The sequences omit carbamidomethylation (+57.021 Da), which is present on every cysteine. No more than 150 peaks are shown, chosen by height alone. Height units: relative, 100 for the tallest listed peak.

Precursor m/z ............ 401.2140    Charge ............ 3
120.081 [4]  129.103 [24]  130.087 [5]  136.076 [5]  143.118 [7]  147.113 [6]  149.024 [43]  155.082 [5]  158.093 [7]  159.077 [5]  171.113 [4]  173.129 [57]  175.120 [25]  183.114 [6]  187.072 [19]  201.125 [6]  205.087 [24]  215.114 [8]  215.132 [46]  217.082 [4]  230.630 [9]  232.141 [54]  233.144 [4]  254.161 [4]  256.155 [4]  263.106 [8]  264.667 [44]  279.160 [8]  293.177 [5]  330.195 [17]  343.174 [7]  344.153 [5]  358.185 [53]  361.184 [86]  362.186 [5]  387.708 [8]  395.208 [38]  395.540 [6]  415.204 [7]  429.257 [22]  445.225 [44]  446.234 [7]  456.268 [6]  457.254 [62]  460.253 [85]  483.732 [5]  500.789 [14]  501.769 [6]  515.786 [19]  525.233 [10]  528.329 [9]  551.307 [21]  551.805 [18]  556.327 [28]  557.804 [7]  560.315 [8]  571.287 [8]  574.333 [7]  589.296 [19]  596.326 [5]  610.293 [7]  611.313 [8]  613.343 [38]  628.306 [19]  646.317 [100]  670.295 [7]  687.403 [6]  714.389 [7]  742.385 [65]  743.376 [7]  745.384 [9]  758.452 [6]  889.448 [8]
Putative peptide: SNRVVGEVEGR
Probability correct: 0.99
Modified residues: none
Formula: C48H84N18O18
Monoisotopic mass: 1200.6211 Da
Mass error: -0.8 ppm
Share of listed intensity explained: 58%
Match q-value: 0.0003
Residues whose order the peaks leave open: N2-R3
Annotation:
| m/z | ion |
|---|---|
| 175.120 | y1 |
| 232.141 | y2 |
| 361.184 | y3 |
| 460.253 | y4 |
| 230.630 | y4^2 |
| 589.296 | y5 |
| 646.317 | y6 |
| 745.384 | y7 |
| 557.804 | y10^2 |
| 358.185 | b3 |
| 457.254 | b4 |
| 556.327 | b5 |
| 613.343 | b6 |
| 742.385 | b7 |
| 158.093 | y1-17 |
| 215.114 | y2-17 |
| 343.174 | y3-18 |
| 571.287 | y5-18 |
| 628.306 | y6-18 |
| 429.257 | a4 |
| 528.329 | a5 |
| 714.389 | a7 |
| 395.208 | parent-18^3 |
| 159.077 | GE-28 internal |
| 187.072 | GE internal |
| 233.144 | y2 iso1 |
| 362.186 | y3 iso1 |
| 395.540 | parent-18^3 iso1 |

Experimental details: Digestion enzyme: trypsin. For these measurements the instrument was Q Exactive and fragmentation was done by HCD.